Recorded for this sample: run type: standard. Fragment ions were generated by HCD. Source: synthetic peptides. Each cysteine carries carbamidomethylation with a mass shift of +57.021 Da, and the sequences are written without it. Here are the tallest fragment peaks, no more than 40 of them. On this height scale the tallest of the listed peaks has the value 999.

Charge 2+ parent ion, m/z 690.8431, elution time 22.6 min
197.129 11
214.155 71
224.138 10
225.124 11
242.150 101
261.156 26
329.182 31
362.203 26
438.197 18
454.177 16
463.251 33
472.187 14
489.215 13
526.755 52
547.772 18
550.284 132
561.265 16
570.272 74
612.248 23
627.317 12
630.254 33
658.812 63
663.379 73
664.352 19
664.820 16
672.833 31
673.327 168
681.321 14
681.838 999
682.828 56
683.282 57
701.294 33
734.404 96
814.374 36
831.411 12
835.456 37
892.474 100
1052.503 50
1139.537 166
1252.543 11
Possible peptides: {"QLSCGTALSTTGGK": "99%"}
Precursor mass error: +0.1 ppm
Order taken from the database: Q1-L2, A7-L8, G12-K14
Fragment ions:
214.16: a2
224.14: b2-H2O
225.12: b2-NH3
242.15: b2
261.16: y3
329.18: b3
362.20: y4
463.25: y5
472.19: b4-NH3
489.22: b4
526.76: y11^2
550.28: y6
561.27: y12-H2O^2
570.27: y12^2
630.25: b6-NH3
681.84: p-H2O^2
701.29: b7-NH3
734.40: y8
814.37: b8-NH3
831.41: b8
835.46: y9
892.47: y10
1052.50: y11
1139.54: y12